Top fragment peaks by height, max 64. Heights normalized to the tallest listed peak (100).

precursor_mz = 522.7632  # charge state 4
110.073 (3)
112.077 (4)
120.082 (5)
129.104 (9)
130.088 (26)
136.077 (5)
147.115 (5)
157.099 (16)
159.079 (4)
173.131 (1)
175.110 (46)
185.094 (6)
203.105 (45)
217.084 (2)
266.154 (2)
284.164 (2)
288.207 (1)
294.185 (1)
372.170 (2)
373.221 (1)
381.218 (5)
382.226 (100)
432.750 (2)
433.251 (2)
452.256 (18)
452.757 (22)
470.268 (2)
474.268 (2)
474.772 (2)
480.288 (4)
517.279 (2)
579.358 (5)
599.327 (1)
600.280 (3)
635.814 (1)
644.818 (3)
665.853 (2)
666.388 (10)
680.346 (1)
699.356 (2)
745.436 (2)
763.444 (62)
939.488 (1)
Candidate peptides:
1. YAHLDVTPDHTATENYLK, 90%
Modifications: none; Calculated monoisotopic mass: 2086.9960 Da; Precursor mass error: +13.3 ppm; Intensity explained: 13%; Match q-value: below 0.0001; Taxon: Leuconostoc gelidum; Stretches of unproven order: Y1-H3, L4-D5, P8-H10, T11-L17
Assigned peaks: 130.088 y1-17, 129.104 y1-18, 147.115 y1, 136.077 imm Y, 600.280 b5, 110.073 imm H, 644.818 y11^2+, 699.356 b6, 372.170 b3, 635.814 y11-18^2+, 939.488 y8

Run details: Sample conditions: material: bacterial cells; medium: meat simulation medium; time: exponential growth phase. Proteins were subjected to digestion with trypsin. Precursors were fragmented using HCD; instrument: Q Exactive HF-X.